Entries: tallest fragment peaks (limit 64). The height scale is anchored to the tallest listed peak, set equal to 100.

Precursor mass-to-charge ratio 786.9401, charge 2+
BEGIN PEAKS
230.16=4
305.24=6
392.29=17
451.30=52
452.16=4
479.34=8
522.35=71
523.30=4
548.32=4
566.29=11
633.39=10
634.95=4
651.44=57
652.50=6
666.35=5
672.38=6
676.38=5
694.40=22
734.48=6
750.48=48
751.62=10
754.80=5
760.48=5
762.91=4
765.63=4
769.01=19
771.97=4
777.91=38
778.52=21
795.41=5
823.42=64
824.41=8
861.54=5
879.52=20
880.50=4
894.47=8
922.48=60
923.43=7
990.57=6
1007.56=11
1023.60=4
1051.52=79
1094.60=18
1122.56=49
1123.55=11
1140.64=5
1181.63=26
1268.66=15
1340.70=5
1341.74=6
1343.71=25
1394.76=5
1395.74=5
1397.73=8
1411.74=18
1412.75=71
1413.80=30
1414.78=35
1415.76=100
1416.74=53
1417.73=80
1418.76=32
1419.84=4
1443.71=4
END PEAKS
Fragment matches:
y1	451.30
y2	522.35
b3-H2O	548.32
b3	566.29
y3-H2O	633.39
b4-H2O	676.38
y4	750.48
precursor-H2O++	777.91
a5	795.41
b5	823.42
b5 isotope	824.41
y5	879.52
a6	894.47
b6	922.48
y6-NH3	990.57
y6	1007.56
b7	1051.52
y7	1094.60
b8	1122.56
y8	1181.63
Assignment: (+304.21)-SSSQEVEAK(+304.21)
Match confidence: 99%
Monoisotopic mass: 1571.8652 Da; Precursor error: +0.3 ppm; Matched intensity: 44%; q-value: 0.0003; Protein match: WD repeat-containing protein 75 (WDR75, Q8IWA0); Protein positions: 137-145; Species: Homo sapiens; Order taken from the database: none

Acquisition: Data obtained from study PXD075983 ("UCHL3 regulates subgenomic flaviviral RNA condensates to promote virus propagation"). Species sampled: Homo sapiens. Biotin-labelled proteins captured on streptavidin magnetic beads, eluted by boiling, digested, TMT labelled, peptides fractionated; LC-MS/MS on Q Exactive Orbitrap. The sample: strain: HEK293; material: streptavidin pulldown of cell lysate; extract: biotinylated proteins (BASU proximity labelling, streptavidin enrichment); mixed conditions: ZIKV sfRNA-BoxB or control RNA motif, Zika virus or mock infection. Cleaved with trypsin. These are CID spectra acquired on Q Exactive HF.